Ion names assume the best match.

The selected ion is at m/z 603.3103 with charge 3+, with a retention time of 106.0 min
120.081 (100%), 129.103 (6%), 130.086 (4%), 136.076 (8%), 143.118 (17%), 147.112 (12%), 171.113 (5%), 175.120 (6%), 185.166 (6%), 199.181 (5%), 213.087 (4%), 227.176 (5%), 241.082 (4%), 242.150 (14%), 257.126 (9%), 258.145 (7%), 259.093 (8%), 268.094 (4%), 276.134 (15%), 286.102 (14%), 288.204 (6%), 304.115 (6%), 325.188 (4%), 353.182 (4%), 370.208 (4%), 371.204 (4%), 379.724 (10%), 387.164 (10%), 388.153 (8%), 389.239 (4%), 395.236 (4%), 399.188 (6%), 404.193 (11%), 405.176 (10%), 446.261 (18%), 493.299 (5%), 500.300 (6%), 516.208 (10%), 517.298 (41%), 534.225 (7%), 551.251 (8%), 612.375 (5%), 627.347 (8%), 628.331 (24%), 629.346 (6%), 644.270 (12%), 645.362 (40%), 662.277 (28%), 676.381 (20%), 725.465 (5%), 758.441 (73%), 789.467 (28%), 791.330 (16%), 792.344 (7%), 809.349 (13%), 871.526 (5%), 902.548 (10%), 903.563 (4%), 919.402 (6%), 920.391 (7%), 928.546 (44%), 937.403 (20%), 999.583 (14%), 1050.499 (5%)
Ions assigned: 147.112 = y1 +K; 389.239 = y3 +IE; 446.261 = y4 +G; 517.298 = y5 +A; 645.362 = y6 +Q; 758.441 = y7 +L; 379.724 = y7^2+; 871.526 = y8 +I; 928.546 = y9 +G; 999.583 = y10 +A; 500.300 = y10^2+; 259.093 = b2 +EE; 534.225 = b4 +FQ; 662.277 = b5 +Q; 809.349 = b6 +F; 937.403 = b8 +AG; 1050.499 = b9 +I; 129.103 = y1-18; 130.086 = y1-17; 258.145 = y2-18; 627.347 = y6-18; 628.331 = y6-17; 629.346 = y12-17^2+; 241.082 = b2-18; 388.153 = b3-18; 516.208 = b4-18; 644.270 = b5-18; 791.330 = b6-18; 919.402 = b8-18; 143.118 = internal-GI-28; 171.113 = internal-GI; 199.181 = internal-IL-28; 227.176 = internal-IL; 242.150 = internal-LQ; 257.126 = internal-QQ; 276.134 = internal-FQ; 370.208 = internal-LQAG; 387.164 = internal-EFQ-18; 404.193 = internal-FQQ; 405.176 = internal-EFQ; 120.081 = imm(F)
Leading candidate: EEFQQFAGILQAGIEK, 0.99
Formula: C82H126N20O26; Precursor mass error: -3.4 ppm; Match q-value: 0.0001; Source protein: Quinone oxidoreductase (Cryz, Q6AYT0); Order not shown by the fragments: F3-Q4, I14-E15

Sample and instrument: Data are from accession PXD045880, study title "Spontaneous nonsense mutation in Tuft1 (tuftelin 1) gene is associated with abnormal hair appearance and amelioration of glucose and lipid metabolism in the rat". This sample is of Rattus norvegicus origin. Protease for the digest: trypsin. Precursors were fragmented using HCD; instrument: Orbitrap Exploris 480.